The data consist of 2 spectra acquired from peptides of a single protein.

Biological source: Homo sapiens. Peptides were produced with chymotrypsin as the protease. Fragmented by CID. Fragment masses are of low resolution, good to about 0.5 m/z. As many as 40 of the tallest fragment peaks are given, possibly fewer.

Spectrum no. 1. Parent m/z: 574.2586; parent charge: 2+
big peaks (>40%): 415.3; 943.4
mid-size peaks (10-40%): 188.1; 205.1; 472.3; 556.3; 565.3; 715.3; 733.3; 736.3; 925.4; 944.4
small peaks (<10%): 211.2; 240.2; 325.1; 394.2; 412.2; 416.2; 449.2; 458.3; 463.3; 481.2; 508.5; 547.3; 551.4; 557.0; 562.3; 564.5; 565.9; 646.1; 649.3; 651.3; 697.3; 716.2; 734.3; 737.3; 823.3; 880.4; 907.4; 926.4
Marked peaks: 943.4 [b10]; 415.3 [y3]; 715.3 [b8-H2O]; 205.1 [y1]; 944.4 [b10 M+1]; 565.3 [precursor-H2O^2]; 733.3 [b8]; 736.3 [y6]; 925.4 [b10-H2O]; 416.2 [y3 M+1]; 394.2 [b5-H2O]; 412.2 [b5]; 481.2 [b6-H2O]; 649.3 [y5]; 562.3 [y4]; 734.3 [b8 M+1]; 880.4 [y8]; 823.3 [y7]; 737.3 [y6 M+1]; 325.1 [b4]; 240.2 [a3]
Best match: [-17.0265]-QGVGSSSM[+15.9949]PLW
Certainty: near certain, 99%
Other candidates: none in contention

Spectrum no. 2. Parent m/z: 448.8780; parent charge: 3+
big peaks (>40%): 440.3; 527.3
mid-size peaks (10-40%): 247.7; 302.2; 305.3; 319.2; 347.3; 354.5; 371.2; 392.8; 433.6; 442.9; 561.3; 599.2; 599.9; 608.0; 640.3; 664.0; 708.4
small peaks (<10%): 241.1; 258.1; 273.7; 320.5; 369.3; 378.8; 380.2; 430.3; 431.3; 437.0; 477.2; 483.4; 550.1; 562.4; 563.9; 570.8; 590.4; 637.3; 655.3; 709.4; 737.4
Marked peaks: 440.3 [b7-H2O^2]; 708.4 [y5]; 561.3 [y4]; 302.2 [y2-H2O]; 392.8 [b6^2]; 319.2 [b5^2]; 442.9 [precursor-H2O^3]; 354.5 [y5^2]; 709.4 [y5 M+1]; 562.4 [y4 M+1]; 637.3 [b5]; 570.8 [b9^2]; 430.3 [y3-H2O]; 380.2 [b3]; 477.2 [b4]; 483.4 [y7^2]
Best match: NHQPC[+57.0215]FLKDW
Certainty: near certain, 99%
Other candidates: none in contention

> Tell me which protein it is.
Vesicular integral-membrane protein VIP36 (LMAN2, Q12907).

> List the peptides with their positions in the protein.
QGVGSSSMPLW (65-75), NHQPCFLKDW (103-112).

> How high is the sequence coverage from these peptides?
6% (21 of 356 residues).